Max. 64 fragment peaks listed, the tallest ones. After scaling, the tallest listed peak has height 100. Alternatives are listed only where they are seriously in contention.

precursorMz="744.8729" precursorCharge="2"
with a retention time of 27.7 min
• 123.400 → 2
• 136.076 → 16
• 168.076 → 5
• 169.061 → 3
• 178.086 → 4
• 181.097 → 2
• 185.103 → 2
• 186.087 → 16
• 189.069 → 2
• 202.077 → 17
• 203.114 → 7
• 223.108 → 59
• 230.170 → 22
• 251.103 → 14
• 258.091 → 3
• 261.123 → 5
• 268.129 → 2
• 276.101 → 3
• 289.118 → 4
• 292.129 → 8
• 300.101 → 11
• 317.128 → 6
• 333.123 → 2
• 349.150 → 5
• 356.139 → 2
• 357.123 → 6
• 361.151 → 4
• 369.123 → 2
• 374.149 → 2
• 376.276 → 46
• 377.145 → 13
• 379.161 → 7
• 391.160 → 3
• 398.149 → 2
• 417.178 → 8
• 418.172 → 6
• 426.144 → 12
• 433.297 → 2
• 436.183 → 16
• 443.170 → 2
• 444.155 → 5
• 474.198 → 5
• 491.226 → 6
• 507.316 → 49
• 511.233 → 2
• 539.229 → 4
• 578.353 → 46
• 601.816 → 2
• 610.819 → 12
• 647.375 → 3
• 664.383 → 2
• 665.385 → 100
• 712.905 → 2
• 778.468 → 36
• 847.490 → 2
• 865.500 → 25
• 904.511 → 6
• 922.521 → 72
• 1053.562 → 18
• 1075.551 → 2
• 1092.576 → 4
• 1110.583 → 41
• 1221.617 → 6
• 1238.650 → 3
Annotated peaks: y1 376.276 | y2 507.316 | y3 578.353 | y4 665.385 | y5 778.468 | y6 865.500 | y7 922.521 | y8 1053.562 | y9 1110.583 | y10 1238.650 | b2 251.103 | b3 379.161 | b4 436.183 | y4-H2O 647.375 | y6-H2O 847.490 | y7-H2O 904.511 | y9-H2O 1092.576 | y10-NH3 1221.617 | y10-H2O++ 610.819 | b3-H2O 361.151 | b4-H2O 418.172 | a2 223.108 | int QG 186.087 | int GM 189.069 | int MGS-H2O 258.091 | int MGS 276.101 | int YQ 292.129 | int QGM 317.128 | int GMGS 333.123 | int YQG 349.150 | int QGMG 374.149 | immonium Y 136.076 | intact tag 230.170
Peptide call: SYQGMGSLSAMK[TMT6plex], probability 0.99
PTMs: a TMT 6/10/11-plex tag on K12
Molecular formula: C60[13C]4H106N15[15N]O20S2
Calculated mass: 1487.7315 Da
Precursor error: -0.2 ppm
Cleavages seen: 10 of 11
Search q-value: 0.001
Observed mass: 1487.731 Da
Residues whose order the peaks leave open: S1-Y2

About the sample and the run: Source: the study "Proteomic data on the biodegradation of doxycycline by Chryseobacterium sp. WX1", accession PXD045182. The sample originates from Chryseobacterium sp. P567. Experimental condition: strain: WX1; material: cells; time: 24 h; medium: doxycycline degradation medium. The protease used was trypsin. MS instrument: Orbitrap Exploris 480 | fragmentation: HCD.